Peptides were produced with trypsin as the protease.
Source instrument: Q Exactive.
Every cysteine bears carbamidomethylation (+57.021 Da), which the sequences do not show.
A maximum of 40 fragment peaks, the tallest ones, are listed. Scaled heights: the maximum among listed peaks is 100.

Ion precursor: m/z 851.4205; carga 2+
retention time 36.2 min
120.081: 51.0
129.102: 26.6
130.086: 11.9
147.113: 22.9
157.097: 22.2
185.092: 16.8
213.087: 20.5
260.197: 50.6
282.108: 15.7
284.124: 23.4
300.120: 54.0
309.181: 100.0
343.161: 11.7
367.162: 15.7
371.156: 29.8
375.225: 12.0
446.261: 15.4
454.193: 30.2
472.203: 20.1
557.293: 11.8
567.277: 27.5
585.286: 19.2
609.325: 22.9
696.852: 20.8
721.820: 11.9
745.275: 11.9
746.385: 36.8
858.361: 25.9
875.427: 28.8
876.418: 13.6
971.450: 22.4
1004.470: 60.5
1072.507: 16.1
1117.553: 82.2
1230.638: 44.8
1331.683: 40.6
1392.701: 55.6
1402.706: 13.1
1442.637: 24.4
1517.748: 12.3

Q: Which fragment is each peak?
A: 1117.553 [y9] | 1004.470 [y8] | 300.120 [b3] | 260.197 [y2] | 1230.638 [y10] | 1331.683 [y11] | 746.385 [y6] | 454.193 [b5-H2O] | 371.156 [b4] | 875.427 [y7] | 567.277 [b6-H2O] | 129.102 [y1-H2O] | 1442.637 [b13] | 284.124 [int(PDA)] | 609.325 [y5] | 147.113 [y1] | 157.097 [a2] | 213.087 [int(PD)] | 472.203 [b5] | 585.286 [b6] | 185.092 [b2] | 282.108 [b3-H2O] | 446.261 [y4] | 1517.748 [y13] | 375.225 [y3] | 130.086 [y1-NH3] | 721.820 [b13++] | 557.293 [a6] | 343.161 [a4]

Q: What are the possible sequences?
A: SPDATLLEEHYADLK - 0.99

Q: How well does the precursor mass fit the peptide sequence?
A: Expected m/z 851.4201; deviation +0.4 ppm.

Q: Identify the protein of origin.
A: Nucleoside diphosphate kinase (TGGT1_295350, A0A125YXT7), residues 44 to 58.